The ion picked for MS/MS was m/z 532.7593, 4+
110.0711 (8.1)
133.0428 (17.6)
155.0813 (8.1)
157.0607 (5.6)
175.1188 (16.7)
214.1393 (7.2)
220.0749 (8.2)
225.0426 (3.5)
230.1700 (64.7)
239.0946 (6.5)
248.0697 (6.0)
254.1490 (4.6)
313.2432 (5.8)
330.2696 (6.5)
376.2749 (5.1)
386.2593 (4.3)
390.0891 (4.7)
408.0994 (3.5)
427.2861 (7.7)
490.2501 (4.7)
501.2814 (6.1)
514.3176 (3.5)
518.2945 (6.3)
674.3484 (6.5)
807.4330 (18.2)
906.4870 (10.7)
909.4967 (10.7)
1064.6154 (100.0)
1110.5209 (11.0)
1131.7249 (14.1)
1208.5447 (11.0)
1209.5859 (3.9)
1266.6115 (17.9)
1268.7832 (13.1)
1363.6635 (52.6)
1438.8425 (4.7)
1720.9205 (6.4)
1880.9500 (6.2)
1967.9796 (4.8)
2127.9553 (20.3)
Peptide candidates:
#1 C[Carbamidomethyl]SC[Carbamidomethyl]K[TMT6plex]PGVMGDK[TMT6plex]C[Carbamidomethyl]DR - 99%
Mods: carbamidomethylation on C1, carbamidomethylation on C3, a TMT 6/10/11-plex tag on K4, a TMT 6/10/11-plex tag on K11 and carbamidomethylation on C12 | Chemical formula: C79[13C]8H148N24[15N]2O27S4 | Error: -0.9 ppm | Explained intensity: 47% | Backbone bonds with an ion: 9 of 13 | Species: Homo sapiens | Order not fixed by the main ion series: M8-D10, K11-D13
Explained peaks: 133.04 a1; 175.12 y1; 220.07 a2; 230.17 intact tag; 248.07 b2; 254.15 internal PGV; 390.09 b3-18; 408.10 b3; 807.43 y4; 1110.52 y7; 1209.59 y8; 1266.61 y9; 1363.66 y10; 1720.92 y11; 1880.95 y12; 1967.98 y13

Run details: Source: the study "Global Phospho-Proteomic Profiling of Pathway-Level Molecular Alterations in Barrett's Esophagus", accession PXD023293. organism=Homo sapiens. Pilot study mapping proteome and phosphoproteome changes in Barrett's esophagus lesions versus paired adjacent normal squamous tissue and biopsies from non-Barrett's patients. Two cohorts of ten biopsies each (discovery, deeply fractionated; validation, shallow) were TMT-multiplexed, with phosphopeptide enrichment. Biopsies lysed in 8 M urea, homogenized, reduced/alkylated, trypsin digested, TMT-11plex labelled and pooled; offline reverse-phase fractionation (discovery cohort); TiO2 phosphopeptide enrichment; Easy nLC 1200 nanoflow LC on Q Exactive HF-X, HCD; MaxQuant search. Sample details: material: esophageal biopsy; multiplexed: Barrett's esophagus, paired adjacent normal and non-Barrett's control biopsies. The protein sample was treated with trypsin for digestion. Recorded on Q Exactive HF-X. Where isotope peaks gave a fragment's charge, it was converted to its singly charged m/z.